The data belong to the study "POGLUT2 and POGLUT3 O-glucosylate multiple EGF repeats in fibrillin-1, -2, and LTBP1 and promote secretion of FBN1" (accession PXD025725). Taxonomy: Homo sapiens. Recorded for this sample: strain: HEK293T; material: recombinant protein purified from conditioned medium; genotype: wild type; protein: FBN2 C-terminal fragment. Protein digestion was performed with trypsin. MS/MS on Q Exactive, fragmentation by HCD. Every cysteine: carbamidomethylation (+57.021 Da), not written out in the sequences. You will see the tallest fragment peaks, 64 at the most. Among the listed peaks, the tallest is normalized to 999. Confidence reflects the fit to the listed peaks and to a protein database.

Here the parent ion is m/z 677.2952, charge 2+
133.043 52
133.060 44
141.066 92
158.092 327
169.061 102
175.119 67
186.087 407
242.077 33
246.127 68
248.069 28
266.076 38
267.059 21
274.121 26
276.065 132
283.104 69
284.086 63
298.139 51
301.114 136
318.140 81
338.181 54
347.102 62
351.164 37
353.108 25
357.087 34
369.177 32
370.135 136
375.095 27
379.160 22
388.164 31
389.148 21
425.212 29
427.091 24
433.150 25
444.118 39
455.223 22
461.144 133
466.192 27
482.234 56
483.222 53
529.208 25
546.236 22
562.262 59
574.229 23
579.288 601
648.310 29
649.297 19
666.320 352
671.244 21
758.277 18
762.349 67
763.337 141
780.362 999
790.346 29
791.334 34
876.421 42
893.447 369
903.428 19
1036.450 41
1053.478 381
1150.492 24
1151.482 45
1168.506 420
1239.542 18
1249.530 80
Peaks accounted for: y7 780.362, y5 579.288, y10 1168.506, b2 186.087, y9 1053.478, y8 893.447, y6 666.320, a2 158.092, y7-NH3 763.337, b3 301.114, b4 461.144, int. DC 276.065, b2-NH3 169.061, b3-H2O 283.104, int. CI-CO 246.127, y1 175.119, y7-H2O 762.349, b3-NH3 284.086, int. ADC 347.102, y5-NH3 562.262, y4 482.234, y2 338.181, immonium C(cam) 133.043, y10-NH3 1151.482, y8-NH3 876.421, y9-NH3 1036.450, b4-NH3 444.118, int. CIN 388.164, y3 425.212, y6-H2O 648.310, int. DC-CO 248.069, int. CI 274.121, a4 433.150, y10-H2O 1150.492, b5 574.229, a5 546.236, b6-NH3 671.244, int. DCI 389.148, y6-NH3 649.297, y11 1239.542, b7-NH3 758.277
Best match: NADCINSPGSYR
Estimated confidence: 99%
Share of listed intensity explained: 85%; Backbone bonds with an ion: 11 of 11; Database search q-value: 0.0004; Organism: Homo sapiens; Observed mass: 1352.576 Da; Order not shown by the fragments: none